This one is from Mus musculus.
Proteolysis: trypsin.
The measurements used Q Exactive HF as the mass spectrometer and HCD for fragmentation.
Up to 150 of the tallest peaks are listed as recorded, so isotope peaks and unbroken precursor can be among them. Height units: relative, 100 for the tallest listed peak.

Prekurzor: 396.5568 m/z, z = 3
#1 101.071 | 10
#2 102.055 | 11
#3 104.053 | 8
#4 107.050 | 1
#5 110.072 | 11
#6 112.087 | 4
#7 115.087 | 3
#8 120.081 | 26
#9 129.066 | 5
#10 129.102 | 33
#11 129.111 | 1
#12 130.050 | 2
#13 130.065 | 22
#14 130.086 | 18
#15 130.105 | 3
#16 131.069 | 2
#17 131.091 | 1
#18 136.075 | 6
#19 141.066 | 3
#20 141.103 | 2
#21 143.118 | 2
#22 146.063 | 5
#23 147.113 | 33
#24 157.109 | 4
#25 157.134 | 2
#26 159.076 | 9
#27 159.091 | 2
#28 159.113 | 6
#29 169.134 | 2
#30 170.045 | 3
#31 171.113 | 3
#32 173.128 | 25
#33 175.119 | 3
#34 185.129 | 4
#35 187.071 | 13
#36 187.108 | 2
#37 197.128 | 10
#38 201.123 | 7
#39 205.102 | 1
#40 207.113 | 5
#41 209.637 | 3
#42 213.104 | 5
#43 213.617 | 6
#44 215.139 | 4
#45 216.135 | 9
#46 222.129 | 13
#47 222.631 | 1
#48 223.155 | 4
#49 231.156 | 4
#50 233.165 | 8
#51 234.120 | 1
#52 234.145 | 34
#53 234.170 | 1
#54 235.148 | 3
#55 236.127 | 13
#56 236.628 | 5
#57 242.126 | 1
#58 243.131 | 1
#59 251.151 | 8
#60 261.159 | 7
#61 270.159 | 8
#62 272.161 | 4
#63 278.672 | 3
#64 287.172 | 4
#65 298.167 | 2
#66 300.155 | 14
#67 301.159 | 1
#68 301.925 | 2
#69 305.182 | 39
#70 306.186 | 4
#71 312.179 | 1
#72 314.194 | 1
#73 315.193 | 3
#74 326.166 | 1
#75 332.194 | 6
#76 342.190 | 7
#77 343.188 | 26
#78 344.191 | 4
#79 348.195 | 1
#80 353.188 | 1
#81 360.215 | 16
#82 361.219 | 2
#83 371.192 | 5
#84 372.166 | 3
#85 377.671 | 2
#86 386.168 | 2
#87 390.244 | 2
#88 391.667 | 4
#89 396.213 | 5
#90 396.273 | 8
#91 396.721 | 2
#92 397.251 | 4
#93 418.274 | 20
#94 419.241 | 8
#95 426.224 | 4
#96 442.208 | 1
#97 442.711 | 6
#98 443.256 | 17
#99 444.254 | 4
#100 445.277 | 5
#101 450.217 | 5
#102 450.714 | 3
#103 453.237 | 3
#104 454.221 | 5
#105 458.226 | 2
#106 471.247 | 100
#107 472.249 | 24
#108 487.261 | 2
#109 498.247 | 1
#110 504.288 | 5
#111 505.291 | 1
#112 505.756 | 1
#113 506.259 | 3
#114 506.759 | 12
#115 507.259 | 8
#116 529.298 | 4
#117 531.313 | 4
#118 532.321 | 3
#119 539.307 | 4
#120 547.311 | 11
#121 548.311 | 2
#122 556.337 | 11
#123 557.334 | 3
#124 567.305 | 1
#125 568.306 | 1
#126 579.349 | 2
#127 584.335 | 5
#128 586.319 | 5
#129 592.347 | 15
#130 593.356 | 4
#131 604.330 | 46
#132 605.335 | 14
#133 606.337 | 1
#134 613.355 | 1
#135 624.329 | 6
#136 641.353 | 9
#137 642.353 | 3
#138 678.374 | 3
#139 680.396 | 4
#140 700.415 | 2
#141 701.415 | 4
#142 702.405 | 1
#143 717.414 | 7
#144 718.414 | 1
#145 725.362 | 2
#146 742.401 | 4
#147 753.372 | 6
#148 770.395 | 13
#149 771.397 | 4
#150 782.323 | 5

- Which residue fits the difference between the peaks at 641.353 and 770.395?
  The difference is 129.042, which corresponds to glutamate (E), residue mass 129.043.

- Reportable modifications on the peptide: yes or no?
  Modifications to report: none.

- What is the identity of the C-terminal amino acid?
  Lysine, symbol K.

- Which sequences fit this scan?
  RWQIGEIASK (0.99)

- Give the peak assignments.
  - imm Q, 101.07
- imm E, 102.06
- imm R-NH3, 112.09
- y(1)-H2O+, 129.10
- a(1)+, 129.11
- y(1)-NH3+, 130.09
- y(1)-NH3+ 13C, 131.09
- internal AS-H2O, 141.07
- internal IG-CO, 143.12
- y(1)+, 147.11
- internal IA-CO, 157.13
- internal AS, 159.08
- imm W, 159.09
- internal IG, 171.11
- internal IA, 185.13
- internal GE, 187.07
- y(4)-NH3++, 201.12
- y(4)++, 209.64
- y(2)-H2O+, 216.14
- y(2)+, 234.15
- y(2)+ 13C, 235.15
- b(3)++, 236.13
- b(3)++ 13C, 236.63
- internal IAS, 272.16
- y(3)-H2O+, 287.17
- internal IGE, 300.16
- internal IGE 13C, 301.16
- y(3)+, 305.18
- y(3)+ 13C, 306.19
- a(2)+, 315.19
- b(2)-NH3+, 326.17
- b(2)+, 343.19
- b(2)+ 13C, 344.19
- internal GEIA, 371.19
- a(3)+, 443.26
- b(3)-H2O+, 453.24
- b(3)-NH3+, 454.22
- b(3)+, 471.25
- b(3)+ 13C, 472.25
- y(5)-H2O+, 529.30
- y(5)+, 547.31
- y(5)+ 13C, 548.31
- a(4)+, 556.34
- b(4)-NH3+, 567.31
- b(4)+, 584.34
- y(6)-H2O+, 586.32
- y(6)+, 604.33
- y(6)+ 13C, 605.34
- y(6)+ 13C2, 606.34
- a(5)+, 613.36
- b(5)-NH3+, 624.33
- b(5)+, 641.35
- b(5)+ 13C, 642.35
- y(7)+, 717.41
- y(7)+ 13C, 718.41
- a(6)+, 742.40
- b(6)-NH3+, 753.37
- b(6)+, 770.40
- b(6)+ 13C, 771.40

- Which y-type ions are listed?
  y1, y2, y3, y4, y5, y6 and y7.

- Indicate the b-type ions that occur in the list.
  b2, b3, b4, b5 and b6.

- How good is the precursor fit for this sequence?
  A theoretical m/z of 396.5559 puts the error at +2.3 ppm.

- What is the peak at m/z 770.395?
  Identity of m/z 770.395: b(6)+ - the first 6 residues (RWQIGE), charge 1+.